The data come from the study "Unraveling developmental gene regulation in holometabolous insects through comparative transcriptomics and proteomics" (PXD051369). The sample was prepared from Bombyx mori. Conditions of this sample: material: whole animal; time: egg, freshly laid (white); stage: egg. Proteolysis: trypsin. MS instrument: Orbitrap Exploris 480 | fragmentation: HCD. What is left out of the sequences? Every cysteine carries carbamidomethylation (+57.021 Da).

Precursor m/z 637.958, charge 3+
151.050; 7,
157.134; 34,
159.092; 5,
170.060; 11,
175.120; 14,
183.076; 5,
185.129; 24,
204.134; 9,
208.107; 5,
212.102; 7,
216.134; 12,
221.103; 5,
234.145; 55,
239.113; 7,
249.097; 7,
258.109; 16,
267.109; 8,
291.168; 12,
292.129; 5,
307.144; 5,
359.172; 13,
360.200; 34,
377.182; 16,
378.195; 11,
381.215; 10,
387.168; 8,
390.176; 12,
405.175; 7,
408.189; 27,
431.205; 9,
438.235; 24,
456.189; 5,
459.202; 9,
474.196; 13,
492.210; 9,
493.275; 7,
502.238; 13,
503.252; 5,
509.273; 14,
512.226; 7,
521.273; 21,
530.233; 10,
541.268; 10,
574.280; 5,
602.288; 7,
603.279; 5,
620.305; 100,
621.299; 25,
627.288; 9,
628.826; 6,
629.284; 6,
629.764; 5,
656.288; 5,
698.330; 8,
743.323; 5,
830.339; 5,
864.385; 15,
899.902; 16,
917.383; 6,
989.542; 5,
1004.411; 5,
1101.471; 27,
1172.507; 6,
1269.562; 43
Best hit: IAGYTHPAPSSSSDYSSGK
How sure: 90%
Elemental formula: C82H122N22O31; Explained intensity: 29%; Bond coverage: 14 of 18; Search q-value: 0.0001; Measured neutral mass: 1910.852 Da
Interpreted peaks:
a2	157.134
b2	185.129
y2	204.134
y3	291.168
internal AGY	292.129
y4	378.195
y9 2+	459.202
y5	541.268
y6	656.288
y7	743.323
y8	830.339
y17 2+	864.385
y18 2+	899.902
y9	917.383
y10	1004.411
y11	1101.471
y12	1172.507
y13	1269.562